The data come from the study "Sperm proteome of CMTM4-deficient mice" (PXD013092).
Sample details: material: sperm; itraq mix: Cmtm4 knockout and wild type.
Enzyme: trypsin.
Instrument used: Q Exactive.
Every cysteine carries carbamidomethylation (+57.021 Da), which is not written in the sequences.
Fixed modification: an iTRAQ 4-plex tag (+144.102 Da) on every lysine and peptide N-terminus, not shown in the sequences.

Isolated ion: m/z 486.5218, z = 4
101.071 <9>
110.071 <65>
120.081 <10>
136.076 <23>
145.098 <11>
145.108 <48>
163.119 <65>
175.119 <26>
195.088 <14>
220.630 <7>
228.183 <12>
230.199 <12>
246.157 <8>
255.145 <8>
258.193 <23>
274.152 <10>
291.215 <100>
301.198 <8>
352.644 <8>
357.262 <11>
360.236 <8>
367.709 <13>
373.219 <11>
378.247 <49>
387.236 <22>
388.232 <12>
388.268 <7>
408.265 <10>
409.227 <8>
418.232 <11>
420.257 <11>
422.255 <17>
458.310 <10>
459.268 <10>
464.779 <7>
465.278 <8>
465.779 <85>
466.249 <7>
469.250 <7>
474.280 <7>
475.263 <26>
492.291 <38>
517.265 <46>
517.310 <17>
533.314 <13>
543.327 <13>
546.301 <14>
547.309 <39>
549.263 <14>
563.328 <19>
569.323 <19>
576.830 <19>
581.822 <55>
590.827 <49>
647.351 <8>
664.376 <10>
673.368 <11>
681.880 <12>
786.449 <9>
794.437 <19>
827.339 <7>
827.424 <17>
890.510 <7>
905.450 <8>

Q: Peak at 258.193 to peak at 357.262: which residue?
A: Gap: 99.069 | Match: valine (V) | Residue mass: 99.068

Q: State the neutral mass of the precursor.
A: 1942.058 Da, calculated as (m/z − 1.00728) × 4.

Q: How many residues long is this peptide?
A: The peptide is 14 residues long.

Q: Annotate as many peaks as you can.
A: y_1 at 291.215, y_2 at 378.247, y_3 at 492.291, y_4 at 563.328, y_5 at 664.376, b_1 at 258.193, b_2 at 357.262, b_4 at 543.327, b_5(2+) at 408.265, b_6(2+) at 465.779, b_7(2+) at 547.309, b_8(2+) at 590.827, y_2-H2O at 360.236, y_3-H2O at 474.280, y_3-NH3 at 475.263, y_4-NH3 at 546.301, y_5-NH3 at 647.351, y_6-H2O(2+) at 373.219, b_8-H2O(2+) at 581.822, b_10-H2O(2+) at 681.880, a_1 at 230.199, int. DK at 388.232, int. ADK at 459.268, Y immonium at 136.076, whole tag at 145.108

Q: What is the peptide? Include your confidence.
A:
1. IVADKDYSVTANSK (prob. 90%)

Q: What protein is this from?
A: L-lactate dehydrogenase B chain (Ldhb, P16125), residues 78 to 91.

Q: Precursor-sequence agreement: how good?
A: From the calculated m/z, 486.5257, an error of -8.0 ppm follows.